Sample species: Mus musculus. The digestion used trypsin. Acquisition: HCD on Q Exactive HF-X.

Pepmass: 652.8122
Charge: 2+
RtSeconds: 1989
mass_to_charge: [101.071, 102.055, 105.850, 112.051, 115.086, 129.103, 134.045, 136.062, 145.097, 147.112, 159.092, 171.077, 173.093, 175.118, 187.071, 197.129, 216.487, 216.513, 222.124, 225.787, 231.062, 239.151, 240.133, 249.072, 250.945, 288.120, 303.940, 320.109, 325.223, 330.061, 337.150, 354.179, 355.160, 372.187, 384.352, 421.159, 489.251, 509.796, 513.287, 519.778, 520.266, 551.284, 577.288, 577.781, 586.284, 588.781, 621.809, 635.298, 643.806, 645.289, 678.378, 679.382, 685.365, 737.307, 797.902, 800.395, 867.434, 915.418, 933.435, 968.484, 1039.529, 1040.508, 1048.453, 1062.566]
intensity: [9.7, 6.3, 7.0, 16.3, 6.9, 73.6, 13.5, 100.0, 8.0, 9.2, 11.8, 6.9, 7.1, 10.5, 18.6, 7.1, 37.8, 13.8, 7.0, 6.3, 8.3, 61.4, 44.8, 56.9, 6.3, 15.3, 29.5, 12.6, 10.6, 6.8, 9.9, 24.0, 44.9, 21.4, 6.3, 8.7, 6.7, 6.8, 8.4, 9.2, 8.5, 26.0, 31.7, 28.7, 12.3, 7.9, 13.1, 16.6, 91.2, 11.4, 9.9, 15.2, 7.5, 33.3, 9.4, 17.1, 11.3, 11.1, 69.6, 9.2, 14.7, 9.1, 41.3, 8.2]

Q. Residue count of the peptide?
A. Its length is 12 residues.

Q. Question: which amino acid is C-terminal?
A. Aspartate, symbol D.

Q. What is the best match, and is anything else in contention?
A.
1) QKDPVKGMTADD (firm)

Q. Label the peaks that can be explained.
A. 134.045: y1 | 249.072: y2 | 320.109: y3 | 421.159: y4 | 737.307: y7 | 933.435: y9 | 1048.453: y10 | 588.781: y11^2 | 372.187: b3 | 586.284: b11^2 | 231.062: y2-18 | 915.418: y9-18 | 239.151: b2-18 | 240.133: b2-17 | 354.179: b3-18 | 355.160: b3-17 | 551.284: b5-17 | 679.382: b6-17 | 867.434: b8-17 | 968.484: b9-17 | 1039.529: b10-17 | 519.778: b10-18^2 | 520.266: b10-17^2 | 577.288: b11-18^2 | 577.781: b11-17^2 | 101.071: a1 | 643.806: prec-18^2 | 145.097: int(TA-28) | 173.093: int(TA) | 187.071: int(AD) | 197.129: int(PV) | 288.120: int(TAD) | 325.223: int(PVK) | 513.287: int(PVKGM)

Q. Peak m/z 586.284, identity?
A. The peak at m/z 586.284 belongs to b11^2, i.e. the first 11 residues (QKDPVKGMTAD), charge 2+.